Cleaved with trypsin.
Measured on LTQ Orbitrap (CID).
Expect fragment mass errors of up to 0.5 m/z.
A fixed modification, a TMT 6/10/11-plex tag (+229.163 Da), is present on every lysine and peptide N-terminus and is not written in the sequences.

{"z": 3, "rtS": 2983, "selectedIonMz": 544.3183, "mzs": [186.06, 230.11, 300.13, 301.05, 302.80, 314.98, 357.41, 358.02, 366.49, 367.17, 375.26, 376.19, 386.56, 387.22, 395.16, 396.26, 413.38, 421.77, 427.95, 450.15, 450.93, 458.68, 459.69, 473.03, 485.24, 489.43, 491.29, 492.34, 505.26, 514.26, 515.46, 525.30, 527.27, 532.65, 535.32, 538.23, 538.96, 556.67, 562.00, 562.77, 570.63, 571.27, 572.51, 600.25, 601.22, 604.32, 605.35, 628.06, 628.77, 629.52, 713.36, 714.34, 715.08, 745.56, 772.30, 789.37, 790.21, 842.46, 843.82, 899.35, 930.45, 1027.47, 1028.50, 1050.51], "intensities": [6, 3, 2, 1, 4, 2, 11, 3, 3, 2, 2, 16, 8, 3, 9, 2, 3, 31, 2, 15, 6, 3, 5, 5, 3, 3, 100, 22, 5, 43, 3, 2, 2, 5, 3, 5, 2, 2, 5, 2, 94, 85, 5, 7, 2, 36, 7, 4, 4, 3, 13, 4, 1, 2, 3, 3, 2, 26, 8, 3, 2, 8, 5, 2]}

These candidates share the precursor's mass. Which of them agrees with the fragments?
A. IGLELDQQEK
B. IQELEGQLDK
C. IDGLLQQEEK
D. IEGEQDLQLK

Candidate B. The number of matched b and y ions is 2 for A, 13 for B, 5 for C and 2 for D.

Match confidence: high
Annotated peaks: y1 = 376.19; y2 = 491.29; y3 = 604.32; y5 = 789.37; y5 2+ = 395.16; y6 2+ = 459.69; b3 = 600.25; b4 = 713.36; b4 2+ = 357.41; b5 = 842.46; b5 2+ = 421.77; b6 = 899.35; b6 2+ = 450.15; b7 = 1027.47; b7 2+ = 514.26; b8 2+ = 570.63; y2 iso1 = 492.34; b3 iso1 = 601.22; y3 iso1 = 605.35; y5 iso1 = 790.21; b7 iso1 = 1028.50